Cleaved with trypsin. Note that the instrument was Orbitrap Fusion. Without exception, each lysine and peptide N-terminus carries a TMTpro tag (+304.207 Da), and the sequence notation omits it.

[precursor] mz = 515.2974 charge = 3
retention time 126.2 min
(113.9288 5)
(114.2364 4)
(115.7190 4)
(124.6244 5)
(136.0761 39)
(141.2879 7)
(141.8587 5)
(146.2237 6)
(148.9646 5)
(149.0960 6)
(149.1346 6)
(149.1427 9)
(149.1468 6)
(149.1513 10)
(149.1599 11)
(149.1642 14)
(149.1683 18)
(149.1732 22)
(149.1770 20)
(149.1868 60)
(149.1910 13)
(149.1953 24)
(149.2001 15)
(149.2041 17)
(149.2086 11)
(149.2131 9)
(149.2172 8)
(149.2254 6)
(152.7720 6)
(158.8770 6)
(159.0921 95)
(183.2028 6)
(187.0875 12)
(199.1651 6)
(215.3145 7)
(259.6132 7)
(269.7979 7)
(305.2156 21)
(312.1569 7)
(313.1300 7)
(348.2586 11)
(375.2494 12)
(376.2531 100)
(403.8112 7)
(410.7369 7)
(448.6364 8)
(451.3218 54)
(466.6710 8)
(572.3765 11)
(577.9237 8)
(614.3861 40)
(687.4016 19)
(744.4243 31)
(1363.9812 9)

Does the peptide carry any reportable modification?
No modifications to list.

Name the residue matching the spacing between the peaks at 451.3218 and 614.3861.
A difference of 163.0643 is observed; it matches tyrosine (Y), residue mass 163.0633.

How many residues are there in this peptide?
Peptide length = 8 residues.

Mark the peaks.
- immonium Y, 136.08
- immonium W, 159.09
- tag ion, 305.22
- int(PVD), 312.16
- a1, 348.26
- b1, 376.25
- y1, 451.32
- b3, 572.38
- y2, 614.39
- b4, 687.40
- b5, 744.42

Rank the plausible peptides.
#1 APVDGWYK, confident

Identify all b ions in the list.
b1, b3, b4 and b5.

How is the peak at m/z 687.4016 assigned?
mz=687.4016; ion=b4; description=the first 4 residues (APVD), charge 1+